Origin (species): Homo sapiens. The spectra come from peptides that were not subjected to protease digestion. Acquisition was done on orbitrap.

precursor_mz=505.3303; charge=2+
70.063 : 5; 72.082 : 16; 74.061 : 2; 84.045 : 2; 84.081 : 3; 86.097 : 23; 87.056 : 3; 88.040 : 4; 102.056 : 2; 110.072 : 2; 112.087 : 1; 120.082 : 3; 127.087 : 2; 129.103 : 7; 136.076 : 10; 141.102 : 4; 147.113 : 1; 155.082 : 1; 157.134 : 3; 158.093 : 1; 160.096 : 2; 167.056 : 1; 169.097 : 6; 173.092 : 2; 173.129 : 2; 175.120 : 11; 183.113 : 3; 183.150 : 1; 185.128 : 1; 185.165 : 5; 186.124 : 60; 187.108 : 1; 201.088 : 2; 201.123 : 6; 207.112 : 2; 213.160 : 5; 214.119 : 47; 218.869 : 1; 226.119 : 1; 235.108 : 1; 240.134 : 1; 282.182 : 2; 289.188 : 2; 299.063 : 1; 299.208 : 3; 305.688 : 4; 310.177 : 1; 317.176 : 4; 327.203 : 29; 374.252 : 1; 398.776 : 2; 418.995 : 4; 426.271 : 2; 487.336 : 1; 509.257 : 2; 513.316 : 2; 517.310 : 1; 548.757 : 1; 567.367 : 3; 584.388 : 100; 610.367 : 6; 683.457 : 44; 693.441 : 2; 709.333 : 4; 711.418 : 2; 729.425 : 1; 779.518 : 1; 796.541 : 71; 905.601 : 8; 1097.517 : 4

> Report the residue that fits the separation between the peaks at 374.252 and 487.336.
The gap equals 113.084 and corresponds to leucine or isoleucine (L/I), which has a residue mass of 113.084.

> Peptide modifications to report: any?
No, none to report.

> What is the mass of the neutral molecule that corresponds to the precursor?
1008.646 Da, calculated as (m/z − 1.00728) × 2.

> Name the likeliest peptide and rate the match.
NVIVPLAKR
Reliability: 0.99
Close rivals: -

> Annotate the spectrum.
70.063 (immonium P), 72.082 (immonium V), 84.081 (immonium K-NH3), 86.097 (immonium L/I), 87.056 (a(1)), 112.087 (immonium R-NH3), 157.134 (LA-CO internal), 158.093 (y(1)-NH3), 175.120 (y(1)), 185.128 (LA internal), 185.165 (VI-CO internal), 186.124 (a(2)), 213.160 (VI internal), 214.119 (b(2)), 282.182 (PLA internal), 299.208 (a(3)), 310.177 (b(3)-NH3), 327.203 (b(3)), 374.252 (y(3)), 398.776 (y(7)^2+), 426.271 (b(4)), 487.336 (y(4)), 567.367 (y(5)-NH3), 584.388 (y(5)), 683.457 (y(6)), 779.518 (y(7)-NH3), 796.541 (y(7))

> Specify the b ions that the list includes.
b2, b3 and b4.

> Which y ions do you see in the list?
y1, y3, y4, y5, y6 and y7.

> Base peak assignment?
The ion y(5) accounts for m/z 584.388: the last 5 residues (PLAKR), charge 1+.

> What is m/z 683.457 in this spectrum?
The peak at m/z 683.457 is the ion y(6), which here means the last 6 residues (VPLAKR), charge 1+.